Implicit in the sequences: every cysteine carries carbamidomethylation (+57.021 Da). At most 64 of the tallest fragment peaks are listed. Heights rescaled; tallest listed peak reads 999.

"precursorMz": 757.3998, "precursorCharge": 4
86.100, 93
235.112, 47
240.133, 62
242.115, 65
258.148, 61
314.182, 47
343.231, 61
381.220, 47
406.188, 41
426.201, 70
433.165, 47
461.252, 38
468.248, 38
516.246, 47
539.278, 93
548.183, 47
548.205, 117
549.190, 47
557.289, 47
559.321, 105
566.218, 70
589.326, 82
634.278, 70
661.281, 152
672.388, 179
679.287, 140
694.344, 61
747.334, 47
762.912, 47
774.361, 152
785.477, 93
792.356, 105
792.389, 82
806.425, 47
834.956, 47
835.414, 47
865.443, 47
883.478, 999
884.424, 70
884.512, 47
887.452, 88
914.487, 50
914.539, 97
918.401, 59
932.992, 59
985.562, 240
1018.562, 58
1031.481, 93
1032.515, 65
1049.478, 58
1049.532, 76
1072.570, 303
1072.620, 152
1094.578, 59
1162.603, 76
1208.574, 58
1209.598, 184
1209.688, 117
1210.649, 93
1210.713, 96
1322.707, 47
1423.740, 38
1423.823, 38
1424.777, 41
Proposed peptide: ESSFDIILSGLVPGSTTLHSAEILAEIAR
Estimated confidence: secure, 99%
Molecular formula: C134H220N34O45
Bonds covered: 14 of 28
Taxon: Homo sapiens
Residues whose order the peaks leave open: E1-D5, L8-G10, T16-H19, A25-R29
Marked peaks: 242.12 -> int PGS, 433.17 -> b4-H2O, 548.21 -> b5-H2O, 559.32 -> y5, 566.22 -> b5, 589.33 -> y17^3, 661.28 -> b6-H2O, 679.29 -> b6, 762.91 -> y14^2, 774.36 -> b7-H2O, 785.48 -> y7, 792.39 -> b7, 806.43 -> y15^2, 834.96 -> y16^2, 883.48 -> y17^2, 887.45 -> b8-H2O, 914.54 -> y8, 932.99 -> y18^2, 985.56 -> y9, 1049.53 -> b10, 1072.62 -> y10, 1162.60 -> b11

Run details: The sample was prepared from Homo sapiens. One-shot shotgun proteome profiling of a human induced pluripotent stem cell line without prefractionation, using a long monolithic silica C18 capillary column and a long gradient. Measurements were made in triplicate to build a customised protein database. Conditions of this sample: strain: 201B7 induced pluripotent stem cell line (passage 32); material: cell lysate tryptic digest. The peptides result from digestion with trypsin. Mass spectrometer: TripleTOF 5600.